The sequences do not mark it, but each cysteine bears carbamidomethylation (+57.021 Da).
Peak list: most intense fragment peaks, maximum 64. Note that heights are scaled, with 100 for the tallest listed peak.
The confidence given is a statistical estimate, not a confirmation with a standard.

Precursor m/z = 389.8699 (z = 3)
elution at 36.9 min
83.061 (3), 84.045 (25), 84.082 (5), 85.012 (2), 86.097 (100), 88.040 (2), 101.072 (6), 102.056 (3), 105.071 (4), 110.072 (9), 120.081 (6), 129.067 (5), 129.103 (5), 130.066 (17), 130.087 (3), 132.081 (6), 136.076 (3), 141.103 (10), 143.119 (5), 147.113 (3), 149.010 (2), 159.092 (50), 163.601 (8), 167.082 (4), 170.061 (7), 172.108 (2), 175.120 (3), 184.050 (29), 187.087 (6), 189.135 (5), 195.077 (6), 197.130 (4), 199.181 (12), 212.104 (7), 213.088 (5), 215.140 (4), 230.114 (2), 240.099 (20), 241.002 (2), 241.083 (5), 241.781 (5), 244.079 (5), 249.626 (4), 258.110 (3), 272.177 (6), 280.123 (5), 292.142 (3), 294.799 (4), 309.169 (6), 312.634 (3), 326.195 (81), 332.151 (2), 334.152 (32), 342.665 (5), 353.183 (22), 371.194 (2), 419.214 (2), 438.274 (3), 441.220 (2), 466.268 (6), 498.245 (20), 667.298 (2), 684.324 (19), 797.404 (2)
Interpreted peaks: imm(E-H2O) (84.045); imm(L/I) (86.097); imm(D) (88.040); a(1) (101.072); imm(E) (102.056); imm(H) (110.072); imm(W) (159.092); y(2)²⁺ (163.601); y(1)-NH3 (172.108); y(1) (189.135); a(2) (230.114); b(2)-H2O (240.099); b(2)-NH3 (241.083); y(4)²⁺ (249.626); b(2) (258.110); y(2)-NH3 (309.169); y(2) (326.195); y(5)-NH3²⁺ (334.152); y(5)²⁺ (342.665); b(3)-H2O (353.183); b(3) (371.194); y(3) (441.220); b(4)-H2O (466.268); y(4) (498.245); y(5)-NH3 (667.298); y(5) (684.324); y(6) (797.404)
Match: QEIIWGDHR(+14.02), 90%
Elemental formula: C52H78N16O15 | Precursor mass error: +3.9 ppm | Measured neutral mass: 1166.588 Da | Stretches of unproven order: Q1-E2

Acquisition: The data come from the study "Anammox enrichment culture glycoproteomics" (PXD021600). The study covers Candidatus Kuenenia stuttgartensis and Candidatus Brocadia sapporoensis. Conditions of this sample: material: enrichment culture biomass. The protein sample was treated with trypsin for digestion. Spectra were acquired by HCD fragmentation; the instrument was Q Exactive.